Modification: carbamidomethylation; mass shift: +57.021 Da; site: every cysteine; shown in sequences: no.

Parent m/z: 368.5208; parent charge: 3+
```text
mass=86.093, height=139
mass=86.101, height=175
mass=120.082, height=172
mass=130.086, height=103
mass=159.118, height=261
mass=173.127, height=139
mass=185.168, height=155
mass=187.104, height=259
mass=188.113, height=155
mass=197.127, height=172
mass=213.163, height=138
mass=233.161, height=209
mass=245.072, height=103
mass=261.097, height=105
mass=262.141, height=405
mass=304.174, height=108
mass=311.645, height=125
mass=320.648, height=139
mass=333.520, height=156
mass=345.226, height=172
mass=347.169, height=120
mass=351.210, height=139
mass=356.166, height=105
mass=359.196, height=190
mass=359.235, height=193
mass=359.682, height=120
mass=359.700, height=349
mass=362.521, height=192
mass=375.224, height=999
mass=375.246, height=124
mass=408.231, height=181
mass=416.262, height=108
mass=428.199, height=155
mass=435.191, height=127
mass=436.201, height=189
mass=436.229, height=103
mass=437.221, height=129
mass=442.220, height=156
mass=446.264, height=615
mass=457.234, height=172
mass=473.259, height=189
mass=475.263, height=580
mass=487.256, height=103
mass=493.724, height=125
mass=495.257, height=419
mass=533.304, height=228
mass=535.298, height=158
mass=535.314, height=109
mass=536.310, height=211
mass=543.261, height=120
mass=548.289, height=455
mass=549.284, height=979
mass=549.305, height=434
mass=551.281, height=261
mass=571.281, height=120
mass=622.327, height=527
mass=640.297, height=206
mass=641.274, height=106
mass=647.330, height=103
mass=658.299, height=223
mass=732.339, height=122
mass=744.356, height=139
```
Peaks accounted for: 262.141 [y2 +DK], 375.224 [y3 +L], 188.113 [y3 2+], 446.264 [y4 +A], 533.304 [y5 +S], 647.330 [y6 +N], 213.163 [b2 +VL], 457.234 [b4 +ED], 571.281 [b5 +N], 658.299 [b6 +S], 130.086 [y1-NH3], 744.356 [y7-H2O], 640.297 [b6-H2O], 641.274 [b6-NH3], 185.168 [a2], 362.521 [parent-H2O 3+]
Likeliest peptide: VLEDNSALDK 0.99
Chemical formula: C46H78N12O19
Intensity explained: 29%
Cleavages seen: 6 of 9
Species: Homo sapiens
Residues whose order the peaks leave open: V1-L2, E3-D4, D9-K10

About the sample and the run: Sample organism: Homo sapiens. Digestion enzyme: trypsin. Recorded on TripleTOF 5600.